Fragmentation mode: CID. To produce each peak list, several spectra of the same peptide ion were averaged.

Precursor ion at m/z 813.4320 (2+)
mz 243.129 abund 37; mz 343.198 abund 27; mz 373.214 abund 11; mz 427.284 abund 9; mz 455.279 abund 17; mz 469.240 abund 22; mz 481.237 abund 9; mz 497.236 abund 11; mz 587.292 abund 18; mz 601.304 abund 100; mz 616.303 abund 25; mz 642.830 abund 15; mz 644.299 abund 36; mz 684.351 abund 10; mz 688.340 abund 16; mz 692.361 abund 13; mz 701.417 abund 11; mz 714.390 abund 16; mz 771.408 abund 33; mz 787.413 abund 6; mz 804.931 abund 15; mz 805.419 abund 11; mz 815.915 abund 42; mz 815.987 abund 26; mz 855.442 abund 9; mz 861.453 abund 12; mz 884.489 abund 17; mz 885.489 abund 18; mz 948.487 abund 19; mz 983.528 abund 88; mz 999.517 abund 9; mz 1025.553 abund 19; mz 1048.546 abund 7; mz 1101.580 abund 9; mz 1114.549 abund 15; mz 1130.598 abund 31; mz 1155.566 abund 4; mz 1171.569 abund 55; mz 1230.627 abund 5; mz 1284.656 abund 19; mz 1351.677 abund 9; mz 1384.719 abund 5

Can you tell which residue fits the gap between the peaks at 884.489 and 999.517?
The spacing of 115.028 matches aspartate (D), whose residue mass is 115.027.

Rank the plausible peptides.
#1 IEVIGN(deam)DLGLPMTPR, probability 99%

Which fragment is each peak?
243.129: b2+
373.214: y3+
427.284: a4+
455.279: b4+
601.304: y5+
642.830: y12++
692.361: y13++
714.390: y6+
771.408: y7+
804.931: parent-NH3++
805.419: parent-NH3++ isotope
855.442: b8+
884.489: y8+
885.489: y8+ isotope
999.517: y9+
1025.553: b10+
1114.549: y10+
1171.569: y11+
1284.656: y12+

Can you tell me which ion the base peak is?
That's y5+ at m/z 601.304, in other words the last 5 residues (PMTPR), charge 1+.

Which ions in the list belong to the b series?
b2, b4, b8 and b10.

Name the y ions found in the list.
y3, y5, y6, y7, y8, y9, y10, y11, y12 and y13.